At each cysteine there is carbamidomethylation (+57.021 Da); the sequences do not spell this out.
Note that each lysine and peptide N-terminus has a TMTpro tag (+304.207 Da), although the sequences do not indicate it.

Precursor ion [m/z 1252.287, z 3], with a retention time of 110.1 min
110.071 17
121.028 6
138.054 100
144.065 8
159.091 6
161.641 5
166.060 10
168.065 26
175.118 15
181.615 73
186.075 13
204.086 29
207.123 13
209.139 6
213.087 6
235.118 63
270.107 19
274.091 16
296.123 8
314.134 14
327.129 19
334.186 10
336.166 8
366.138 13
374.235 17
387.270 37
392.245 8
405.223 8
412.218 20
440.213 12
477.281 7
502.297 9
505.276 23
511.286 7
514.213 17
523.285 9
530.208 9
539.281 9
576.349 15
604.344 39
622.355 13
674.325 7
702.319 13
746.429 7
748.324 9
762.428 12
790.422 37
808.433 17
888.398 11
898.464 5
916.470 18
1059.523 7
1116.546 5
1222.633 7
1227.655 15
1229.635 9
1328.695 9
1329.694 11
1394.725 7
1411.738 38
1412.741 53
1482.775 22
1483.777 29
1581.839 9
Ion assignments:
175.118,y1 +R
387.270,y3 +VI
502.297,y4 +D
916.470,y8
1227.655,y11 +PTL
1411.738,y13 +PS
1482.775,y14 +A
1581.839,y15 +V
702.319,b3 +S(+79.97)MV
888.398,b4 +W
898.464,y8-H2O
505.276,b2-H3PO4
604.344,b3-H3PO4
790.422,b4-H3PO4
1059.523,b7-H3PO4
1229.635,b9-H3PO4
1328.695,b10-H3PO4
674.325,a3
270.107,internal-PGD
296.123,internal-PDT-H2O
314.134,internal-PDT
327.129,internal-PGDG
334.186,internal-PHV
405.223,internal-PHVA
440.213,internal-PGDGL
514.213,internal-PDTAE
530.208,internal-PSTED
539.281,internal-PGDGLV
110.071,immonium H
159.091,immonium W
1329.694,b10-H3PO4 13C
1412.741,y13 13C
1483.777,y14 13C
Assignment: S(+79.97)MVWPGDGLVPDTAEPHVAPSPTLPSTEDVIR (90%)
Modifications: phosphorylation on S1
Molecular formula: C157[13C]7H258N39[15N]2O55PS
Theoretical neutral mass: 3753.8286 Da
Intensity explained: 50%
Backbone bonds with an ion: 10 of 31
From protein: ARF GTPase-activating protein GIT2 (GIT2, Q14161)
Organism: Homo sapiens
Order not shown by the fragments: S1-V3, P5-H17, P20-S21, P22-L24, P25-E28, V30-I31

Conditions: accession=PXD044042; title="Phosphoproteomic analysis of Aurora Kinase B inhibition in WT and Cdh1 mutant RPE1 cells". The sample comes from Homo sapiens. Urea lysis, reduction/alkylation, LysC/trypsin digestion, TMT16 labelling, pooling, Fe-NTA phosphopeptide enrichment, StageTip desalting; hrMS2 on Orbitrap Eclipse (flow-through fractionated by basic reverse phase for RTS-SPS-MS3). Experimental condition: strain: RPE1; material: cells; tmt mix: wild type and Cdh1 mutant, barasertib and untreated. Proteolysis was carried out with trypsin. Acquisition: HCD on Orbitrap Eclipse.